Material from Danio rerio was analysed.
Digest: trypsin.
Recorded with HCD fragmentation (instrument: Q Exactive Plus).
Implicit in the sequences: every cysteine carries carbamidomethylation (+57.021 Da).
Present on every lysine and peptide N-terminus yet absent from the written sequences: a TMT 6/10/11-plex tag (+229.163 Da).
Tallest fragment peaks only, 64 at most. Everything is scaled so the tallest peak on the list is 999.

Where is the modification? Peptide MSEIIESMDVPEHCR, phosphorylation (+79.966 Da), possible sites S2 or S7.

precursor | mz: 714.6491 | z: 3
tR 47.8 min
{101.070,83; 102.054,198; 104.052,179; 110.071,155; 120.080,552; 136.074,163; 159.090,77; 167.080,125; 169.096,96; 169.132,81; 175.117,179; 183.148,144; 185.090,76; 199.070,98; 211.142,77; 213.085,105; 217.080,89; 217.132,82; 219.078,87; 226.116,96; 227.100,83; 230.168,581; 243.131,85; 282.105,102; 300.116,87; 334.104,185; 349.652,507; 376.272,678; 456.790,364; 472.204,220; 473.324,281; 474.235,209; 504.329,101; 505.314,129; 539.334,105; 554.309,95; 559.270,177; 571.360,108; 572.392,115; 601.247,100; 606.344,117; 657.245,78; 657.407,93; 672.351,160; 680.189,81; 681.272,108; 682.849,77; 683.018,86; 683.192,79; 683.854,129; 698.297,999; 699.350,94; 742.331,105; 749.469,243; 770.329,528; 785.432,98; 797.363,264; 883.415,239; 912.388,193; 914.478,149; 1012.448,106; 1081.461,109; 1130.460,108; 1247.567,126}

The modification is on S2: MS[+79.9663]EIIESMDVPEHCR. The signal assigned to b4 at 770.329, b5 at 883.415 and y9 at 1130.460 is compatible with S2 and not with S7.

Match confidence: 0.99
Peak assignments:
175.117,y1
472.204,y3
601.247,y4
698.297,y5
349.652,y5^2
797.363,y6
912.388,y7
1130.460,y9
657.245,b3
770.329,b4
883.415,b5
1012.448,b6
681.272,y5-NH3
559.270,b3-H3PO4
672.351,b4-H3PO4
785.432,b5-H3PO4
914.478,b6-H3PO4
1247.567,b9-H3PO4
742.331,a4
199.070,int. ES-H2O
217.080,int. ES
219.078,int. SM
227.100,int. PE
243.131,int. EI
334.104,int. SMD
102.054,imm. E
104.052,imm. M
110.071,imm. H
230.168,whole tag